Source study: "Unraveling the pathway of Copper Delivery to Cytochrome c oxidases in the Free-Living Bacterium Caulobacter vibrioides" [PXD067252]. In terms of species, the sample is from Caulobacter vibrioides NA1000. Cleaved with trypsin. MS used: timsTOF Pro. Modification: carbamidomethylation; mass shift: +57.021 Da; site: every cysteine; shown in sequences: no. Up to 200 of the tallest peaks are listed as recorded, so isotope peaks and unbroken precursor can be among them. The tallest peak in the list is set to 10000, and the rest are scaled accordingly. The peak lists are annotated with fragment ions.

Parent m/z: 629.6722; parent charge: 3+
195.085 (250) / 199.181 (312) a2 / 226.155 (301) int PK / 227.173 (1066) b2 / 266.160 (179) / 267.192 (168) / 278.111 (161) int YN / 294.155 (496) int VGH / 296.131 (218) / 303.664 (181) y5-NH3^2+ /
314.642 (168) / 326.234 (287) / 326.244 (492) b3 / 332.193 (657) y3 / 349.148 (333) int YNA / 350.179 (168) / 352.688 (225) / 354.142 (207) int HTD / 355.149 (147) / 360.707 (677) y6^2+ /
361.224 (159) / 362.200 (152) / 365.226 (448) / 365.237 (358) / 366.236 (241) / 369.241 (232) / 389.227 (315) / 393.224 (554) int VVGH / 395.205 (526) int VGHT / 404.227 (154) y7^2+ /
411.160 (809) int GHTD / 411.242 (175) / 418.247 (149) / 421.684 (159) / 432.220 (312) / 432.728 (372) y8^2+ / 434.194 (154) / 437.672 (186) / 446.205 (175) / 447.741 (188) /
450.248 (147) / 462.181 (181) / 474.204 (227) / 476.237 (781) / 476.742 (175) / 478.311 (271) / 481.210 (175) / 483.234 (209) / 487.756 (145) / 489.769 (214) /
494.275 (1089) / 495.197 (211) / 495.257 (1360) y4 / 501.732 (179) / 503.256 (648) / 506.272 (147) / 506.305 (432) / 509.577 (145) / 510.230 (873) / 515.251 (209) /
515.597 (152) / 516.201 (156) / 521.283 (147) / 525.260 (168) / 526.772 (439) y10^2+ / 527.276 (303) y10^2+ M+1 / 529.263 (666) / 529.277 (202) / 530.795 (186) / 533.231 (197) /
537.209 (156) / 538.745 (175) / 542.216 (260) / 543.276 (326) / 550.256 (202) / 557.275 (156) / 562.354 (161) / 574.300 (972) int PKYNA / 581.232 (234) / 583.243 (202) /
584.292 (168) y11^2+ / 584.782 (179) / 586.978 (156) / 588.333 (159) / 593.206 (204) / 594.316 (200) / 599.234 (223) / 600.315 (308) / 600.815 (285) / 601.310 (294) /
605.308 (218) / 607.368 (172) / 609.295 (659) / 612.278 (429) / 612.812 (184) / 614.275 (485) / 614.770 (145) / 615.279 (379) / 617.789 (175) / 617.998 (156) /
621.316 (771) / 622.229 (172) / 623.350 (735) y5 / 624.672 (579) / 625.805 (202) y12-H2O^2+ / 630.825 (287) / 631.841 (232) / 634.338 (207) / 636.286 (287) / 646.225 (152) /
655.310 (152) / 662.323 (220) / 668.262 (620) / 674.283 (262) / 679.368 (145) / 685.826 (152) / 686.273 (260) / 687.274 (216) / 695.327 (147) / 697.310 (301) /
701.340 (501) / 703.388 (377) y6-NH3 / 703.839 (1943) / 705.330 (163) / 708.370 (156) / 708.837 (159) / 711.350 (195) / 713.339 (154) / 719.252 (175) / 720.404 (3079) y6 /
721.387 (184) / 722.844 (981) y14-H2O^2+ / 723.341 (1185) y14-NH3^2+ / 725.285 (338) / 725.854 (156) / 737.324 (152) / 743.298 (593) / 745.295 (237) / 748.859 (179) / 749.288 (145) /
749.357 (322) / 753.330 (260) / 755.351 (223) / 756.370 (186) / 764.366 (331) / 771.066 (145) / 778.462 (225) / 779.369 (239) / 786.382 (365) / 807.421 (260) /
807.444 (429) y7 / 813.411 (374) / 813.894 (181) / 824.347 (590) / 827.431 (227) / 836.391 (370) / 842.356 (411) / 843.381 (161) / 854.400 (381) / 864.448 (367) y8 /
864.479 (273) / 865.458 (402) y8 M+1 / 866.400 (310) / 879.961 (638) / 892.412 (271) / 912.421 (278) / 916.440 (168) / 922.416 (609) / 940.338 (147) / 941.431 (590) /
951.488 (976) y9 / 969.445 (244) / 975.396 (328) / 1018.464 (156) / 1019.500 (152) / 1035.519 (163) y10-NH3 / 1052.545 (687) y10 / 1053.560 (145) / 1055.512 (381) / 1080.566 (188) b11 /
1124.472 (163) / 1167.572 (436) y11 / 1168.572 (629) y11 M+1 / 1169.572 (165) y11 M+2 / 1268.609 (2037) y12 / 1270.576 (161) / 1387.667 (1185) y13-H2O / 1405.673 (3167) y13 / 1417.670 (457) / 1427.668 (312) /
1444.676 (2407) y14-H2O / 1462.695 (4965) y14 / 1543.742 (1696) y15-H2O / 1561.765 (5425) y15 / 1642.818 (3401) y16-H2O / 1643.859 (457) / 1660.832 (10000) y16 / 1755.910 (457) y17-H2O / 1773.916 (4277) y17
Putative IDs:
- IIVVGHTDTSGSPKYNAK (99%)
PTMs: none
Share of listed intensity explained: 59%
Bond coverage: 15 of 17
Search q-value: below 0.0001
Protein match: Outer membrane protein (CCNA_03609, A0A0H3CCM9)
Protein positions: 329-346
Species: Caulobacter vibrioides
Neutral mass: 1885.995 Da
Order not fixed by the main ion series: N16-K18